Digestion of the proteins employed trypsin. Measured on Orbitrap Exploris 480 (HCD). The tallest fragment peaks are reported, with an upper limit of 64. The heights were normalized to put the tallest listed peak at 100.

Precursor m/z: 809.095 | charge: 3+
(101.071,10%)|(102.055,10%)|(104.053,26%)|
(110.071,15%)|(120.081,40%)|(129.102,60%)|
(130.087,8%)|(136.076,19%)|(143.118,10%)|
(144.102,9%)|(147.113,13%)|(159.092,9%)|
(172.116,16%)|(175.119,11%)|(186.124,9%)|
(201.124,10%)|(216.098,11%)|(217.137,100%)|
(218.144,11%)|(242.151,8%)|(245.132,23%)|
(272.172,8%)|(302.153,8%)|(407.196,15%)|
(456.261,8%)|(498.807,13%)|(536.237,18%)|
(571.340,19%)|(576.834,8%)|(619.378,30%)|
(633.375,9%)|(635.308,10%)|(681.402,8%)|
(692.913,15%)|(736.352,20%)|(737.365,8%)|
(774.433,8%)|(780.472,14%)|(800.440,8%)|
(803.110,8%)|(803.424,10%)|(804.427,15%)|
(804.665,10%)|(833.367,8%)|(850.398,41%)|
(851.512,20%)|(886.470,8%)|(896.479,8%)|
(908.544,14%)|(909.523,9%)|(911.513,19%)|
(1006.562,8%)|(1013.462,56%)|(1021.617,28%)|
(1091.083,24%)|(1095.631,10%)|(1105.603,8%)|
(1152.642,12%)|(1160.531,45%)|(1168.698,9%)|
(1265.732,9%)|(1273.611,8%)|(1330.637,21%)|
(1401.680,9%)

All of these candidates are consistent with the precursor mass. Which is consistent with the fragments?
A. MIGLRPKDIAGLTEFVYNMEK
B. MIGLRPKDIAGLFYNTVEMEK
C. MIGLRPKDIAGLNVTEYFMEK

Answer: B
Count the b and y ions that match: 17 for A, 21 for B and 17 for C.

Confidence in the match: confident
Assigned peaks:
102.055  Imm-E
104.053  Imm-M
120.081  Imm-F
129.102  y1-H2O
130.087  y1-NH3
136.076  Imm-Y
147.113  y1
201.124  internal TV
216.098  internal NT
217.137  a2
242.151  internal IAG
245.132  b2
302.153  b3
407.196  y3
456.261  b8^2+
536.237  y4
571.340  b5
576.834  b11^2+
633.375  b12^2+
635.308  y5
736.352  y6
803.424  parent-NH3^3+
833.367  y7-NH3
850.398  y7
911.513  b8
1013.462  y8
1091.083  y19^2+
1095.631  b10
1160.531  y9
1265.732  b12
1273.611  y10
1330.637  y11
1401.680  y12